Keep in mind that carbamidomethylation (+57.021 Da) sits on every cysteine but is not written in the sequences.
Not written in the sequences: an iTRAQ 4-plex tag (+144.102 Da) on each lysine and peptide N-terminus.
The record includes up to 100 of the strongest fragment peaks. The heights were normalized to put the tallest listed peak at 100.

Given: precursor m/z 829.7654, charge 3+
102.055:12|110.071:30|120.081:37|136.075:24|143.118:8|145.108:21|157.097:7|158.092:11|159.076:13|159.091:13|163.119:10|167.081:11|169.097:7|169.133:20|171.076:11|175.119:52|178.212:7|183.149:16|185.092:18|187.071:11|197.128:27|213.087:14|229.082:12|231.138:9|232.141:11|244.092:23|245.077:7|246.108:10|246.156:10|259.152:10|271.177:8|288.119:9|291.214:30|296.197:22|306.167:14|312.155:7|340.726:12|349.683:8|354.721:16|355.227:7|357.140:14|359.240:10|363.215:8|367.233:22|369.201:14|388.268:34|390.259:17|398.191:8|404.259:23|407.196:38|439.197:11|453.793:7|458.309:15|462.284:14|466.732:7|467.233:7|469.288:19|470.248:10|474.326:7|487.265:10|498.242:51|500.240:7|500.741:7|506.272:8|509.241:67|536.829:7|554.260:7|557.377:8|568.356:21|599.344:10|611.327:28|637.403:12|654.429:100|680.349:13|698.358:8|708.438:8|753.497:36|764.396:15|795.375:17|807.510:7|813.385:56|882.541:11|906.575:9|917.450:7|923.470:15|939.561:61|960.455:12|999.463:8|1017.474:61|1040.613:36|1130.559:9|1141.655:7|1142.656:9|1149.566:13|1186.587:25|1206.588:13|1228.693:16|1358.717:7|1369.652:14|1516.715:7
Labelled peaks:
mz,ion
175.119,y1 +R
359.240,y3 +AI
458.309,y4 +V
557.377,y5 +V
654.429,y6 +P
753.497,y7 +V
882.541,y8 +E
939.561,y9 +G
1040.613,y10 +T
1141.655,y11 +T
1228.693,y12 +S
232.141,b1 +S
369.201,b2 +H
498.242,b3 +E
611.327,b4 +L
306.167,b4^2+
698.358,b5 +S
349.683,b5^2+
813.385,b6 +D
407.196,b6^2+
960.455,b7 +F
1017.474,b8 +G
509.241,b8^2+
1130.559,b9 +L
158.092,y1-NH3
271.177,y2-NH3
637.403,y6-NH3
680.349,b5-H2O
795.375,b6-H2O
398.191,b6-H2O^2+
999.463,b8-H2O
500.240,b8-H2O^2+
470.248,a3
159.076,int(TG)
169.133,int(VP-CO)
187.071,int(GE)
197.128,int(VP)
288.119,int(TGE)
296.197,int(VPV)
367.233,int(PVVA)
102.055,Imm-E
110.071,Imm-H
120.081,Imm-F
145.108,whole tag
500.741,b8-H2O^2+ M+1
1142.656,y11 M+1
Peptide: SHELSDFGLESTTGEVPVVAIR, probability 0.99
Mods: only the fixed ones; Precursor error: -1.2 ppm; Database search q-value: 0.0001; Protein: Protein disulfide-isomerase A3 (Pdia3, P27773); Measured neutral mass: 2486.274 Da; Peptide ends: one end was not made by the enzyme; Order taken from the database: A20-I21

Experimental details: The sample originates from Mus musculus. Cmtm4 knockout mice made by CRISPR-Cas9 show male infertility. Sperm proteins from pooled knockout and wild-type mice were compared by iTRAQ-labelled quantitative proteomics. Experimental condition: material: sperm; itraq mix: Cmtm4 knockout and wild type. Protease: trypsin. Note that the instrument was Q Exactive.